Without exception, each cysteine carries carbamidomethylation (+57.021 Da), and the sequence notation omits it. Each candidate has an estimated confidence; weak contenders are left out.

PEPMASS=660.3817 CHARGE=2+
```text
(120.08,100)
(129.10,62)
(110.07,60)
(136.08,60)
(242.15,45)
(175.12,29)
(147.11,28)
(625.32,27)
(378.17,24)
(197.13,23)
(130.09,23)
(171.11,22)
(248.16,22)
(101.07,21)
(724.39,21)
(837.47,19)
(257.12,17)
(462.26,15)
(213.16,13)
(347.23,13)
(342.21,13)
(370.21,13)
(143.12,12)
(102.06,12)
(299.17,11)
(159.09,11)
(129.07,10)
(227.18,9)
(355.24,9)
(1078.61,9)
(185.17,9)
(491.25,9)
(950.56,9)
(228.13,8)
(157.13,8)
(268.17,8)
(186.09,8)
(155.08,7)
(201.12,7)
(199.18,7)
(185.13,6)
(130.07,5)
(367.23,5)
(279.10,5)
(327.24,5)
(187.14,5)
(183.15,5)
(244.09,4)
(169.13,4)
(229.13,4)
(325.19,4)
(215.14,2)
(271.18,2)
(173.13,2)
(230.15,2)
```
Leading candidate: GALGALLVYDVTK
Certainty: 0.99
Not ruled out: none
Mods: none
Chemical formula: C61H102N14O18
Precursor error: -0.6 ppm
Backbone bonds with an ion: 11 of 12
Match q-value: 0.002
Measured neutral mass: 1318.749 Da
Residues the ladder does not order: G1-A2
Assigned peaks: 129.10 (y1-H2O), 136.08 (imm(Y)), 242.15 (b3), 147.11 (y1), 625.32 (y5), 378.17 (internal VYD), 130.09 (y1-NH3), 248.16 (y2), 101.07 (a2), 724.39 (y6), 837.47 (y7), 462.26 (y4), 347.23 (y3), 342.21 (a5), 370.21 (b5), 299.17 (b4), 129.07 (b2), 355.24 (internal LGAL), 1078.61 (y10), 491.25 (internal LVYD), 950.56 (y8), 271.18 (a4), 230.15 (y2-H2O)

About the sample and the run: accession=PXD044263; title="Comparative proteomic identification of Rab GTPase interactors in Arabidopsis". The sample is from Arabidopsis thaliana. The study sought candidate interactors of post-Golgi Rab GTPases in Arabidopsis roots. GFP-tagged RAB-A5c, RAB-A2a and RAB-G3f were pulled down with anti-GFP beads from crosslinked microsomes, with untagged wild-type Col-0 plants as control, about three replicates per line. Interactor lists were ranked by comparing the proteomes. Enzymatic digestion was performed using trypsin. Measured on Q Exactive.